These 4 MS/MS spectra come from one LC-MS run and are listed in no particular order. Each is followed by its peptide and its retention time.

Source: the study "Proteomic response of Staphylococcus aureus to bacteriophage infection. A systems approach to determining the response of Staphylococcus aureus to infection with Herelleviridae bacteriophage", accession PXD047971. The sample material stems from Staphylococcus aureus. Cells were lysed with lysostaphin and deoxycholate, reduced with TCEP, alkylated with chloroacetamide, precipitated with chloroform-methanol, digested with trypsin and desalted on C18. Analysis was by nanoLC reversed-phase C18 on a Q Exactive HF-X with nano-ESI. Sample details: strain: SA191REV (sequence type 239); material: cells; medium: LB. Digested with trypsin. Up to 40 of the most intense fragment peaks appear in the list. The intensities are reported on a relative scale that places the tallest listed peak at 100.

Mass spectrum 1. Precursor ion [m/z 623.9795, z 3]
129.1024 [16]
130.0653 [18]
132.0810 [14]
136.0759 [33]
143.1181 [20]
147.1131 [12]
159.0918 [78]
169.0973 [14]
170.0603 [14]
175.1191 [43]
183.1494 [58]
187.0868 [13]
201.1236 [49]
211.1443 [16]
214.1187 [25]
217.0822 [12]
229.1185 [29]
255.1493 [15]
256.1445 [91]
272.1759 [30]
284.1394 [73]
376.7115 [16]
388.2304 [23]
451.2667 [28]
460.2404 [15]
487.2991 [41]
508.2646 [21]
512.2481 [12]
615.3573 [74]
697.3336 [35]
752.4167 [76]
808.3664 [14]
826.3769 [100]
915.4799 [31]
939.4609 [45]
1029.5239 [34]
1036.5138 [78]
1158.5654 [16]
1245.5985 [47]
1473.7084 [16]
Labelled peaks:
mz,ion
136.0759,immonium Y
159.0918,immonium W
175.1191,y1
201.1236,int(IS)
214.1187,int(VN)
217.0822,int(SE)
229.1185,int(ID)
256.1445,a2
284.1394,b2
376.7115,y6 2+
388.2304,y3
487.2991,y4
512.2481,b4
615.3573,y5
752.4167,y6
915.4799,y7
1029.5239,y8
1158.5654,y9
1245.5985,y10
1473.7084,y12
Sequence: PWIDISENYHQVNVR
P(correct): 99%
Elution time: 76.7 minutes

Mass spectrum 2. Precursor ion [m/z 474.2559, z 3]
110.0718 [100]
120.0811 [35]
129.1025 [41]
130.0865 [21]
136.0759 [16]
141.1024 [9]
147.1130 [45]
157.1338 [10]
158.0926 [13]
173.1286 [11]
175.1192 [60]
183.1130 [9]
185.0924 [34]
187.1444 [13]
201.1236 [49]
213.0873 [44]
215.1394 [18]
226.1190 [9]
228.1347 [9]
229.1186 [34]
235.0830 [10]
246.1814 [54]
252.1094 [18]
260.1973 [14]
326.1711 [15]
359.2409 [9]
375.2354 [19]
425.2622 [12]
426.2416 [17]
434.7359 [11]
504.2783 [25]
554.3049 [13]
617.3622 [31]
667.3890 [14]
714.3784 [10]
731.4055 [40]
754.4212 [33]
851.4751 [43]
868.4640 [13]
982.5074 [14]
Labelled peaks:
mz,ion
110.0718,immonium H
158.0926,y1-NH3
173.1286,int(TV-CO)
175.1192,y1
183.1130,int(TV-H2O)
185.0924,a2
201.1236,int(TV)
213.0873,b2
228.1347,int(LN)
229.1186,int(DI)
252.1094,int(NH)
326.1711,b3
375.2354,y3
434.7359,y7 2+
504.2783,y4
617.3622,y5
714.3784,y6-NH3
731.4055,y6
868.4640,y7
982.5074,y8
Sequence: PDILNHNIETVR
P(correct): 99%
Elution time: 61.5 minutes

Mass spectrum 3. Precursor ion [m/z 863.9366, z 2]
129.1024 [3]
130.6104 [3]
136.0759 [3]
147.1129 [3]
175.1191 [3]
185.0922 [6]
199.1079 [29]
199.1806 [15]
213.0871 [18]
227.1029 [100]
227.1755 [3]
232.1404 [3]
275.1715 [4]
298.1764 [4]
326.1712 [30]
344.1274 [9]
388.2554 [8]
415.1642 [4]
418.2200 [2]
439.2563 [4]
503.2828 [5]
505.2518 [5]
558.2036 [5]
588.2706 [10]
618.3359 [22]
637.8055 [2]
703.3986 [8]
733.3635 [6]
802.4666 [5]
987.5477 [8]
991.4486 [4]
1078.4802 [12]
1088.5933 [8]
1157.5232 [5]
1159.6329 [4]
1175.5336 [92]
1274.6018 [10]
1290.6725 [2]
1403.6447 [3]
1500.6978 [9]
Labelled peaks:
mz,ion
175.1191,y1
185.0922,int(PS)
199.1079,int(PE-CO)
199.1806,a2
227.1029,int(PE)
227.1755,b2
232.1404,y2
326.1712,int(PEV)
418.2200,y3
439.2563,int(IPEV)
505.2518,y4
558.2036,int(PSEED)
588.2706,y10 2+
618.3359,y5
637.8055,y11 2+
733.3635,y6
991.4486,y8
1078.4802,y9
1157.5232,y10-H2O
1175.5336,y10
1274.6018,y11
1403.6447,y12
1500.6978,y13
Sequence: LIPEVPSEEDLSWGR
P(correct): 99%
Elution time: 88.6 minutes

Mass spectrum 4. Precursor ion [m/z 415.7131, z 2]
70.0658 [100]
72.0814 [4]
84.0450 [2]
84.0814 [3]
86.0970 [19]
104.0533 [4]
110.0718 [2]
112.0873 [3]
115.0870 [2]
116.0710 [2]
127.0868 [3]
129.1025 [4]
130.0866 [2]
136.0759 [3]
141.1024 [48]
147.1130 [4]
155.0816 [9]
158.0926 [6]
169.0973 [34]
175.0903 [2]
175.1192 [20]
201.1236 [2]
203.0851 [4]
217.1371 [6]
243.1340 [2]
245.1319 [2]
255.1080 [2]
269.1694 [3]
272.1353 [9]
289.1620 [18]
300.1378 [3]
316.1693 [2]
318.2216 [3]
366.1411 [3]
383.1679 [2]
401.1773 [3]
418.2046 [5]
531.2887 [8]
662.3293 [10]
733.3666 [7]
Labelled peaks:
mz,ion
70.0658,immonium P
84.0450,immonium E-H2O
86.0970,immonium L/I
104.0533,immonium M
112.0873,immonium R-NH3
141.1024,a2
158.0926,y1-NH3
169.0973,b2
175.0903,int(AM-CO)
175.1192,y1
203.0851,int(AM)
217.1371,int(MI-CO)
243.1340,int(IE)
245.1319,int(MI)
272.1353,y2-NH3
289.1620,y2
300.1378,b3
316.1693,int(AMI)
401.1773,y3-NH3
418.2046,y3
531.2887,y4
662.3293,y5
733.3666,y6
Sequence: PAMIENR
P(correct): 99%
Elution time: 50.2 minutes